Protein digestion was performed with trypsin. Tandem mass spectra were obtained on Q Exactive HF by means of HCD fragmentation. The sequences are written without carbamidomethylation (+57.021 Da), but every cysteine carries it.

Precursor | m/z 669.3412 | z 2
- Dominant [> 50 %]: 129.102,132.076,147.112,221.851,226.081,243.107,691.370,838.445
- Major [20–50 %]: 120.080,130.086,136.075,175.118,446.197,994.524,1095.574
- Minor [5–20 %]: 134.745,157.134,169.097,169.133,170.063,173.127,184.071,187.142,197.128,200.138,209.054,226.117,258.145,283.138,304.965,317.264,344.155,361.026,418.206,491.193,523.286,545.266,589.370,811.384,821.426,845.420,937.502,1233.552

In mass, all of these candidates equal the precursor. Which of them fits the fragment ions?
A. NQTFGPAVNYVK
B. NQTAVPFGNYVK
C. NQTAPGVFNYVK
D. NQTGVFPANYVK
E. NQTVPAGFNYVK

The answer is D. b and y ions with a match: 6 for A, 6 for B, 6 for C, 9 for D and 6 for E.

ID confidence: very strong, 99%
Ions assigned: imm(F) = 120.08, y1-H2O = 129.10, y1-NH3 = 130.09, imm(Y) = 136.08, y1 = 147.11, internal-PA = 169.10, b2-NH3 = 226.08, b2 = 243.11, internal-TGV = 258.15, internal-PAN = 283.14, b3 = 344.16, y4 = 523.29, internal-PANYV = 545.27, y6 = 691.37, y7-NH3 = 821.43, y7 = 838.45, y8 = 937.50, y9 = 994.52, y10 = 1095.57